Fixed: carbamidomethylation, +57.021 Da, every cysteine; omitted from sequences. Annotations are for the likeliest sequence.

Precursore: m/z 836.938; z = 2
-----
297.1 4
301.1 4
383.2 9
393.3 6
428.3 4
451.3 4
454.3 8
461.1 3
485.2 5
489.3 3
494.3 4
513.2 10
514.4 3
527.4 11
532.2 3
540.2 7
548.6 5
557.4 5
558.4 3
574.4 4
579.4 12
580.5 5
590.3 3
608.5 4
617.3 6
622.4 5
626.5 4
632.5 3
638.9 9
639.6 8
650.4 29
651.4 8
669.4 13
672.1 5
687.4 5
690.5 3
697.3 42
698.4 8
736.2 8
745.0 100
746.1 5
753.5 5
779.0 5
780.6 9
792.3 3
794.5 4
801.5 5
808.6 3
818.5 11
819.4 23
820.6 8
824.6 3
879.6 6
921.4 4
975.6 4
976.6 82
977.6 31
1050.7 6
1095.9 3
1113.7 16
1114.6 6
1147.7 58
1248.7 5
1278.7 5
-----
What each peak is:
* 393.3 = y3 +FVK
* 494.3 = y4 +T
* 808.6 = y8
* 879.6 = y9 +A
* 976.6 = y10 +P
* 1113.7 = y11 +H
* 557.4 = y11++
* 638.9 = y12++ +Y
* 745.0 = y14++ +PD
* 780.6 = y15++ +A
* 697.3 = b6
* 794.5 = b7 +P
* 532.2 = a5
* 669.4 = a6
* 698.4 = b6 13C
* 977.6 = y10 13C
* 1114.6 = y11 13C
Best match: LAPDYHPAGGSLTFVK
Confidence in the match: 99%
Theoretical neutral mass: 1671.8621 Da
Matched intensity: 50%
Cleavages seen: 9 of 15
Organism: Myxococcus xanthus
Neutral mass: 1671.861 Da
Specificity: one end was not made by the enzyme
Order taken from the database: P3-D4, G9-L12, F14-K16

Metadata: Origin (species): Myxococcus xanthus DK 1622. Colony cells at interaction zone scraped from CTT agar, sonicated in PBS, reduced/alkylated, filter desalted, trypsin in-solution digest, ZipTip C18; nano-LC C18 (Reprosil) 120 min gradient, LTQ Orbitrap Velos Pro, DDA top10 CID. Sample details: strain: DK1622; material: colony cells from interaction zone; medium: CTT agar (1.5%); pairing: wild type with wild type (non-boundary); genotype: wild type. Proteins were digested with trypsin. MS/MS on LTQ Orbitrap Velos, fragmentation by CID. Low-resolution MS/MS; allow 0.5 m/z on fragment masses.